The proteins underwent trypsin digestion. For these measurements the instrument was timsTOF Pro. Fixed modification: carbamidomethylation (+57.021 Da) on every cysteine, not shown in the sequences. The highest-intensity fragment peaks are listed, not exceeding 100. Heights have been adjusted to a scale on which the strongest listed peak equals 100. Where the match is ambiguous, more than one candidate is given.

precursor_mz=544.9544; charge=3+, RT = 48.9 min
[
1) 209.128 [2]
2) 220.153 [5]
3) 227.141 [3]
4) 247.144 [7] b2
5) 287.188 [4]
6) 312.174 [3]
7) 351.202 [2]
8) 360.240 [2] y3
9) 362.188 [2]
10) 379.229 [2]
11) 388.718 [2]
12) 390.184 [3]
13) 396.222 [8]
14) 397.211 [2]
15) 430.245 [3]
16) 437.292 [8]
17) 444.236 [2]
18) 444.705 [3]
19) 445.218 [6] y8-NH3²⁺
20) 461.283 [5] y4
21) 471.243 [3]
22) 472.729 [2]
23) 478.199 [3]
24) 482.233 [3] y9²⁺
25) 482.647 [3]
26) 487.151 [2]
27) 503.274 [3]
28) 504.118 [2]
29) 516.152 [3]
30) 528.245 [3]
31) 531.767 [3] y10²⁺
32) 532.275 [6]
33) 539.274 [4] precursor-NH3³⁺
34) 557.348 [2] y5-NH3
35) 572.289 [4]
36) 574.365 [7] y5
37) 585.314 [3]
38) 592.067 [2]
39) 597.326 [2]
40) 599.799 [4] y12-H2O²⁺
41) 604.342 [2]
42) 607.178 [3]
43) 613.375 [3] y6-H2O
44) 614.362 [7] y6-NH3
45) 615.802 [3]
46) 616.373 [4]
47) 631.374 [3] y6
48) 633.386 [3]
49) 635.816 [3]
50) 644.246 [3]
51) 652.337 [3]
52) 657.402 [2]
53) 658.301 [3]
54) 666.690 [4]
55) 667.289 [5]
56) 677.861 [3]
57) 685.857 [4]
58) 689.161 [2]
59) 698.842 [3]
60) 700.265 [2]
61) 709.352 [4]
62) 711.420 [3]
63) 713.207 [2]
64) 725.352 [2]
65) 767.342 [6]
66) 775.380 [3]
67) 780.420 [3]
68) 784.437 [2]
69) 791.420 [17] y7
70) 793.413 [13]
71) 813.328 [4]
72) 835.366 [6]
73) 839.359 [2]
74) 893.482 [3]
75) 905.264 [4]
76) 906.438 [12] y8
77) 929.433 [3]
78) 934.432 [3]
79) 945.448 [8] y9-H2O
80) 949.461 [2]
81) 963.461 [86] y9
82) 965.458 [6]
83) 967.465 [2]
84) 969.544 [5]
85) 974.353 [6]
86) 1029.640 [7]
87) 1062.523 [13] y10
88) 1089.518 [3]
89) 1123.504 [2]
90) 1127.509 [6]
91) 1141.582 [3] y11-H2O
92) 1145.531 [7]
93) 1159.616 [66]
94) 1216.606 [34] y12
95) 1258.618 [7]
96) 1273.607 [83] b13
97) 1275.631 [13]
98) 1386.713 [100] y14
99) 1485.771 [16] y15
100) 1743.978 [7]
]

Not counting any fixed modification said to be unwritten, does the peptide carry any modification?
Modifications to report: none.

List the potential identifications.
#1 FVIGGPVGDCGLTGRK (0.99)

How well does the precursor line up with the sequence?
The theoretical m/z is 544.9557, which gives an error of -2.4 ppm.

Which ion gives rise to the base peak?
The annotation at m/z 1386.713 is y14, which stands for the last 14 residues (IGGPVGDCGLTGRK), charge 1+.

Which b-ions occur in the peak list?
b2 and b13.

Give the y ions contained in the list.
y3, y4, y5, y6, y7, y8, y9, y10, y12, y14 and y15.